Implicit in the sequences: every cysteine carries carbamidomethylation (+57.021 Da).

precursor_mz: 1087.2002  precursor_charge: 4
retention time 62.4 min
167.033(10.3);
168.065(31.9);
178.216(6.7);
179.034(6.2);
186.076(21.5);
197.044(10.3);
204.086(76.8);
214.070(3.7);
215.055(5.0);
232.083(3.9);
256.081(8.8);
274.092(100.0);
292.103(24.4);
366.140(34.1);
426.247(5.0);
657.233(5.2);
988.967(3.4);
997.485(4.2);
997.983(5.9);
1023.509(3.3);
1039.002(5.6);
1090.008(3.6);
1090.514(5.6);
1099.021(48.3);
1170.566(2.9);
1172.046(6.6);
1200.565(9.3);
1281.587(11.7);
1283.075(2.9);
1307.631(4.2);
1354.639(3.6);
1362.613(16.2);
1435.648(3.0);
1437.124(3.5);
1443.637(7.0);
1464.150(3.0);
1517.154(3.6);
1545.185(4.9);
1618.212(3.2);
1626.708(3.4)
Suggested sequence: TN[Glycan:HexNAc4Hex5Fuc1NeuAc2]ITQEHFSHMELPGPR selected as M+1 - highly likely
PTMs: an N-glycan of composition HexNAc4Hex5Fuc1NeuAc2 on N2; Molecular formula: C176H278N32O92S; Calculated monoisotopic mass: 4343.7779 Da; Share of listed intensity explained: 80%; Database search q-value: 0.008; Neutral mass: 4344.772 Da (M+1 peak); Order not fixed by the main ion series: T1-E6, S9-L13, P14-R17
Matched peaks: 426.247 y4, 1023.509 y9, 1170.566 y10, 1307.631 y11, 168.065 HexNAc-2H2O oxonium, 186.076 HexNAc-H2O oxonium, 204.086 HexNAc oxonium, 274.092 NeuAc-H2O oxonium, 292.103 NeuAc oxonium, 366.140 HexHexNAc oxonium, 657.233 HexHexNAcNeuAc oxonium, 997.485 Y0++, 1099.021 Y1++, 1172.046 Y1+Fuc++, 1200.565 Y2++, 1281.587 Y3++, 1362.613 Y4++, 1443.637 Y5++, 997.983 Y0++ isotope

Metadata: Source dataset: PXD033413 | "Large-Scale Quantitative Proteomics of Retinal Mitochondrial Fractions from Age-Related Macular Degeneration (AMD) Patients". Species sampled: Homo sapiens. The sample: material: retinal pigment epithelium, organelle-enriched fraction; clinical group: early AMD (Minnesota Grading System stage 2). For digestion, trypsin was used. Spectra were acquired on Orbitrap Fusion Lumos.